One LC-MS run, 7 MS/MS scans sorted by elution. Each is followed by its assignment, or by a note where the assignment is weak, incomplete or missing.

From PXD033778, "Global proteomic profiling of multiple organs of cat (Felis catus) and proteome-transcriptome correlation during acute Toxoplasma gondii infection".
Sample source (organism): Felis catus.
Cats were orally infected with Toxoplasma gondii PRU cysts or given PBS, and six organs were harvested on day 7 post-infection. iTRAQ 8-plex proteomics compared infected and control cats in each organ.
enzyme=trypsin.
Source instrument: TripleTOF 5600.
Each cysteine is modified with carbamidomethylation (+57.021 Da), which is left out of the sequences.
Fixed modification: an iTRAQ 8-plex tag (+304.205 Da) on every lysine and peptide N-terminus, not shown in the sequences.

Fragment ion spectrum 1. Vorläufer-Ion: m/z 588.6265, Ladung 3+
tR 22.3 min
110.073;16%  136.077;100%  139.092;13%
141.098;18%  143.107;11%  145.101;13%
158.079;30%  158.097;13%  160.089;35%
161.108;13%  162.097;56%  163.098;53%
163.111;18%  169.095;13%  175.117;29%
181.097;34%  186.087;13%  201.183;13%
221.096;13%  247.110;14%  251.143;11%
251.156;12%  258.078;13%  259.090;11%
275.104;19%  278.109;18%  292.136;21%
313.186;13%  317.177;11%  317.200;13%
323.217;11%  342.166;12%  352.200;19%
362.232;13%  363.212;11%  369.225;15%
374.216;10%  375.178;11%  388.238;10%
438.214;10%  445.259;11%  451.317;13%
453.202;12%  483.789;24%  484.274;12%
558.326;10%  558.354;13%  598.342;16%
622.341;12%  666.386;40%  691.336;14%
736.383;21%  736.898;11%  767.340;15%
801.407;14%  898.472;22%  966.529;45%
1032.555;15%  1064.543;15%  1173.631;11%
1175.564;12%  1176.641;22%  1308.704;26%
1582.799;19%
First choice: not identified

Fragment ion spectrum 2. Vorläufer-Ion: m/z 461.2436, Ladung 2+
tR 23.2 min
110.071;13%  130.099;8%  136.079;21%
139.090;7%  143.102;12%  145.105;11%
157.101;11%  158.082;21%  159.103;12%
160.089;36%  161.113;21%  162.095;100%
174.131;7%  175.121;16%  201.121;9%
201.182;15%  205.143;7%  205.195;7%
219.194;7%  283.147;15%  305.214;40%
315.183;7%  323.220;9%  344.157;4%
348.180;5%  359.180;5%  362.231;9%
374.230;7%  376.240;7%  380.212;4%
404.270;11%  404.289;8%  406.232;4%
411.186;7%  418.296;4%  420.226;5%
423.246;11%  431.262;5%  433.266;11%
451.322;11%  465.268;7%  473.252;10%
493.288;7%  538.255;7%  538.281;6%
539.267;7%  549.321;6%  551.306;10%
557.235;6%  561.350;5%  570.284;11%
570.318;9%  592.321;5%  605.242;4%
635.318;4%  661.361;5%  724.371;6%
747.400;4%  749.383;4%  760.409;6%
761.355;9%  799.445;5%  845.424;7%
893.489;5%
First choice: unidentified

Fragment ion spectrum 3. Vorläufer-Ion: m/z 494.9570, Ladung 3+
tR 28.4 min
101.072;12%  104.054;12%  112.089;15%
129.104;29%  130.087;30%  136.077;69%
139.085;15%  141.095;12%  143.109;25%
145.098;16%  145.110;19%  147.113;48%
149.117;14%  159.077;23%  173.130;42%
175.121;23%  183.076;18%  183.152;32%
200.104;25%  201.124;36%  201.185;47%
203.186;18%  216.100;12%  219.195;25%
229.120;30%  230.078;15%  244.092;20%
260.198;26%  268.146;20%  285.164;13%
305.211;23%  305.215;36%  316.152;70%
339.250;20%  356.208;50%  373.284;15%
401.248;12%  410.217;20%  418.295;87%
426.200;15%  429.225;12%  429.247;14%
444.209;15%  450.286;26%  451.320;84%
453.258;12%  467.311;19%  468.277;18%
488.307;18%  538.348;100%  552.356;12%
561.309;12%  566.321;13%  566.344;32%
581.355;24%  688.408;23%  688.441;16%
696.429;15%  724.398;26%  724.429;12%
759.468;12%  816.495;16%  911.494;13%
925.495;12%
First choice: not identified

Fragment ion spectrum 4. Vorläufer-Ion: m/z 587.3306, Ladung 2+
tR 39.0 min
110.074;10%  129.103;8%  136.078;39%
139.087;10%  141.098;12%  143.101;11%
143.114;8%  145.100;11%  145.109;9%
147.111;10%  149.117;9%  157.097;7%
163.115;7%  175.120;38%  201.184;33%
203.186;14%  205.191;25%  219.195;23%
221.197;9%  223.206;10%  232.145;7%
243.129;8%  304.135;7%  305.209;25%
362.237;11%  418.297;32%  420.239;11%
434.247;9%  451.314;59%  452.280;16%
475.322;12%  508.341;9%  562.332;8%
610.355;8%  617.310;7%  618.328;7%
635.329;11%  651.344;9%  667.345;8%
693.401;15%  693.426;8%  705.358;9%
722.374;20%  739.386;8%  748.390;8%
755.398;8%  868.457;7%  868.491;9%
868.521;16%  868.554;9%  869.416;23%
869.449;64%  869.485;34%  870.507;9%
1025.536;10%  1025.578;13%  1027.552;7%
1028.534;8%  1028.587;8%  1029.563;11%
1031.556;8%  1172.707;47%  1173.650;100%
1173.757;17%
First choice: FASFIER (moderate, 70%); or FAAYLER (very low, 5%)
More than one sequence is compatible with the scan.
Labelled peaks, taking the likeliest candidate: 175.120 y1, 651.344 y5, 722.374 y6, 452.280 b1, 610.355 b3, 870.507 b5, 705.358 y6-NH3

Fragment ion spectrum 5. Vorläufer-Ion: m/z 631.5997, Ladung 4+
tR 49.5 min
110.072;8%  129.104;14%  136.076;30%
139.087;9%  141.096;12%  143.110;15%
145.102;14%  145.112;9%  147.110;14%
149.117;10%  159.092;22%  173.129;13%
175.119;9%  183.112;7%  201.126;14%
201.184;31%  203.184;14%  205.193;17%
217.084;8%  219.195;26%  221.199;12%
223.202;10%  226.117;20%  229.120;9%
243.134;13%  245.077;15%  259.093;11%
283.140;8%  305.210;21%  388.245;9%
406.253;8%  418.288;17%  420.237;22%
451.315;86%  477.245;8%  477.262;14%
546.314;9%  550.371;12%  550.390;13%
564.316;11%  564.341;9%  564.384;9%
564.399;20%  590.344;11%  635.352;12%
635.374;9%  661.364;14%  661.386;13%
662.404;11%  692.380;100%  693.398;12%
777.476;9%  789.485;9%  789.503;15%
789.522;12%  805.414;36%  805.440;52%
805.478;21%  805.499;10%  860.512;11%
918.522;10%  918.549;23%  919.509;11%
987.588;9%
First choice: none found

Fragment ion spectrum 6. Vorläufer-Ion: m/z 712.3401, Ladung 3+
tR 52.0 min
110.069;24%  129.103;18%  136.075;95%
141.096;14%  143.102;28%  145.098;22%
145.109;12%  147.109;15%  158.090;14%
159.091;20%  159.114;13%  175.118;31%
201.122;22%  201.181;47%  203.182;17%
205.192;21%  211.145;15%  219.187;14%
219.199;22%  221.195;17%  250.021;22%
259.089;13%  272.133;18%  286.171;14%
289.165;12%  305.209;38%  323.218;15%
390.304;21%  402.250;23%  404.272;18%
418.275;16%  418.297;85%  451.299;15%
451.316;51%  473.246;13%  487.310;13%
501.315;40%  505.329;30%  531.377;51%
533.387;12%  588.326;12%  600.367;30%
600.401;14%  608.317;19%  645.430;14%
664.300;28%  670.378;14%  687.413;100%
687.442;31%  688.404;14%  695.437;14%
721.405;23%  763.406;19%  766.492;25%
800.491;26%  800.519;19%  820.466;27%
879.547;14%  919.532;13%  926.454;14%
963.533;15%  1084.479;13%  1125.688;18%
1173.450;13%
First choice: unassigned

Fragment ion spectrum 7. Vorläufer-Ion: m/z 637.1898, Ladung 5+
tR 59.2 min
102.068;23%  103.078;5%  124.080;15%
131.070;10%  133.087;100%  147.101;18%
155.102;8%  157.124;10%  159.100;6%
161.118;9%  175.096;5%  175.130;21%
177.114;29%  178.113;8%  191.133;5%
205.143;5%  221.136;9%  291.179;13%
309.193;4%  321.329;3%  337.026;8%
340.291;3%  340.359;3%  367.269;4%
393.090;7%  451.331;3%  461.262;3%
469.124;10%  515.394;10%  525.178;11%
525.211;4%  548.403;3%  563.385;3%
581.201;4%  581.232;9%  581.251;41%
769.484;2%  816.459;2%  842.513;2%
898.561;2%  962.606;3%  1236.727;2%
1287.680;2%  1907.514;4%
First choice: no peptide assigned